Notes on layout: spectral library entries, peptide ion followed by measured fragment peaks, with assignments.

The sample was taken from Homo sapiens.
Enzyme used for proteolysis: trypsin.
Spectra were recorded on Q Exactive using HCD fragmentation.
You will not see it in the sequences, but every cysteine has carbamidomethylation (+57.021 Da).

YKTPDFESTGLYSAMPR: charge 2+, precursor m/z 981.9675
* 120.081 : 32 imm(F)
* 129.102 : 449
* 136.075 : 86 imm(Y)
* 174.521 : 41
* 175.118 : 32 y(1)
* 181.097 : 25
* 213.086 : 63 int(PD)
* 214.118 : 22
* 229.118 : 36
* 240.133 : 37
* 247.144 : 34
* 255.145 : 32 y(2)-NH3
* 258.145 : 118
* 272.171 : 106 y(2)
* 274.154 : 25 b(2)-H2O
* 275.138 : 43 b(2)-NH3
* 292.165 : 477 b(2)
* 296.124 : 26 int(TPD-H2O)
* 302.149 : 31
* 303.888 : 22
* 314.133 : 34 int(TPD)
* 331.176 : 80
* 349.187 : 47
* 360.155 : 41 int(PDF)
* 375.202 : 57 b(3)-H2O
* 393.212 : 332 b(3)
* 403.211 : 46 y(3)
* 461.202 : 39 int(TPDF)
* 474.248 : 40 y(4)
* 489.197 : 73 int(PDFE)
* 561.279 : 108 y(5)
* 572.232 : 24
* 587.281 : 21 b(5)-H2O
* 590.242 : 35
* 647.337 : 28
* 724.343 : 134 y(6)
* 757.919 : 27
* 785.861 : 147 y(14)²⁺
* 827.378 : 66 y(15)-H2O²⁺
* 836.386 : 154 y(15)²⁺
* 837.427 : 41 y(7)
* 891.426 : 26 y(16)-H2O²⁺
* 894.448 : 196 y(8)
* 900.434 : 49 y(16)²⁺
* 906.526 : 239
* 941.431 : 54
* 959.445 : 46
* 960.449 : 49
* 964.421 : 30
* 972.960 : 105 parent-H2O²⁺
* 995.496 : 148 y(9)
* 1008.376 : 22
* 1068.051 : 24
* 1068.557 : 68
* 1082.527 : 351 y(10)
* 1211.570 : 239 y(11)
* 1281.166 : 32
* 1358.638 : 255 y(12)
* 1473.668 : 114 y(13)
* 1552.695 : 22 y(14)-H2O
* 1570.717 : 1000 y(14)
* 1627.734 : 35
* 1653.753 : 72 y(15)-H2O
* 1671.766 : 221 y(15)
Estimated confidence: confident, 99%

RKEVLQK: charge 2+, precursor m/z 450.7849
* 101.071 : 73 imm(Q)
* 110.071 : 29
* 129.066 : 24
* 129.102 : 937 y(1)-H2O
* 130.086 : 470 y(1)-NH3
* 147.113 : 625 y(1)
* 157.108 : 30
* 209.020 : 60
* 209.103 : 47
* 239.150 : 89
* 240.134 : 237
* 242.149 : 24 int(LQ)
* 243.163 : 87
* 257.160 : 307 b(4)²⁺
* 258.145 : 485 y(2)-NH3
* 263.143 : 25
* 275.171 : 148 y(2)
* 285.203 : 46 b(2)
* 298.679 : 68
* 299.687 : 24
* 299.705 : 586
* 303.880 : 23
* 312.183 : 29
* 313.702 : 89 b(5)²⁺
* 321.189 : 53
* 322.216 : 217
* 355.220 : 112
* 363.734 : 136
* 368.726 : 26 b(6)-H2O²⁺
* 369.220 : 70 b(6)-NH3²⁺
* 377.731 : 92 b(6)²⁺
* 386.250 : 23 a(3)
* 386.736 : 98
* 388.255 : 64 y(3)
* 396.234 : 23 b(3)-H2O
* 414.245 : 220 b(3)
* 421.263 : 52
* 433.263 : 91
* 433.760 : 63
* 441.779 : 136 parent-H2O²⁺
* 442.271 : 546 parent-NH3²⁺
* 485.319 : 146 a(4)
* 487.323 : 48 y(4)
* 512.329 : 56
* 513.313 : 317 b(4)
* 525.277 : 197
* 581.376 : 23
* 596.351 : 52
* 598.402 : 546 a(5)
* 609.371 : 29 b(5)-NH3
* 610.401 : 23
* 624.345 : 468
* 626.397 : 1000 b(5)
* 641.370 : 90
* 643.423 : 175
* 726.460 : 252 a(6)
* 727.450 : 145
* 737.430 : 82 b(6)-NH3
* 738.418 : 25
* 754.455 : 917 b(6)
* 755.448 : 481
* 756.440 : 63
* 771.482 : 72
* 772.465 : 301
Estimated confidence: confident, 98%

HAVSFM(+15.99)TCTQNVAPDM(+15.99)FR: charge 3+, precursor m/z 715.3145
* 101.071 : 80 imm(Q)
* 102.055 : 73
* 110.071 : 190 imm(H)
* 119.081 : 52
* 120.081 : 117 imm(F)
* 129.102 : 236
* 130.086 : 60
* 133.043 : 120 imm(C(cam))
* 136.075 : 172
* 147.112 : 118
* 153.065 : 62
* 159.091 : 51
* 171.076 : 55
* 173.128 : 1000
* 175.118 : 133 y(1)
* 185.164 : 127
* 186.124 : 76
* 201.123 : 252
* 209.103 : 235 b(2)
* 230.113 : 80 int(TQ)
* 262.085 : 52 int(TC)
* 267.116 : 112
* 284.142 : 54
* 290.161 : 89 b(3)-H2O
* 303.875 : 68
* 308.171 : 103 b(3)
* 330.147 : 241
* 341.154 : 221 y(5)²⁺
* 344.155 : 59 int(TQN)
* 345.157 : 143 b(6)²⁺
* 376.673 : 63 y(6)²⁺
* 395.679 : 116 b(7)²⁺
* 405.223 : 110 y(3)-CH4SO
* 452.701 : 81
* 469.220 : 91 y(3)
* 473.151 : 89
* 480.716 : 74
* 490.177 : 355
* 542.271 : 135 b(5)
* 584.244 : 89 y(4)
* 617.301 : 435 y(5)-CH4SO
* 628.666 : 93
* 638.757 : 53 b(11)-NH3²⁺
* 647.267 : 60 b(11)²⁺
* 653.240 : 102
* 666.379 : 120
* 681.300 : 686 y(5)
* 688.339 : 485 y(6)-CH4SO
* 689.297 : 231 b(6)
* 696.801 : 102 b(12)²⁺
* 752.337 : 685 y(6)
* 772.337 : 91 b(7)-H2O
* 787.408 : 131 y(7)-CH4SO
* 790.351 : 181 b(7)
* 851.406 : 187 y(7)
* 901.450 : 171 y(8)-CH4SO
* 937.462 : 136
* 950.378 : 160 b(8)
* 965.445 : 175 y(8)
* 1033.417 : 56 b(9)-H2O
* 1051.430 : 90 b(9)
* 1179.487 : 54 b(10)
* 1293.524 : 85 b(11)
* 1412.593 : 91
Estimated confidence: confident, 99%

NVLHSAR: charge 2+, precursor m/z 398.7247
* 100.076 : 35
* 110.071 : 142 imm(H)
* 112.087 : 16 imm(R-NH3)
* 127.086 : 78
* 129.102 : 12
* 141.102 : 117
* 158.092 : 19 y(1)-NH3
* 159.076 : 12 int(SA)
* 166.061 : 35
* 169.097 : 136
* 175.119 : 138 y(1)
* 185.164 : 30
* 186.123 : 900 a(2)
* 197.092 : 26 b(2)-NH3
* 214.118 : 310 b(2)
* 223.144 : 12
* 223.155 : 37 int(LH-CO)
* 225.098 : 44 int(HS)
* 226.621 : 42 y(4)-H2O²⁺
* 234.124 : 32
* 235.627 : 338 y(4)²⁺
* 240.618 : 18
* 246.155 : 36 y(2)
* 251.150 : 128 int(LH)
* 262.632 : 16
* 274.650 : 29
* 283.163 : 41 y(5)-H2O²⁺
* 288.155 : 20
* 292.168 : 198 y(5)²⁺
* 297.161 : 148
* 313.161 : 11
* 315.177 : 21 y(3)-H2O
* 316.161 : 32 y(3)-NH3
* 324.184 : 32
* 327.202 : 43 b(3)
* 333.187 : 343 y(3)
* 337.689 : 14
* 338.181 : 27 int(LHS)
* 341.703 : 39 y(6)²⁺
* 346.695 : 170
* 360.201 : 17
* 372.692 : 19
* 381.697 : 23
* 390.209 : 26 parent-NH3²⁺
* 410.213 : 16
* 435.208 : 14
* 452.235 : 35 y(4)-H2O
* 453.218 : 59 y(4)-NH3
* 470.246 : 726 y(4)
* 480.229 : 22
* 523.297 : 10
* 548.292 : 17
* 565.320 : 24 y(5)-H2O
* 566.302 : 43 y(5)-NH3
* 583.329 : 1000 y(5)
* 593.313 : 102
* 641.371 : 17
* 682.397 : 30 y(6)
* 692.382 : 122
Estimated confidence: confident, 99%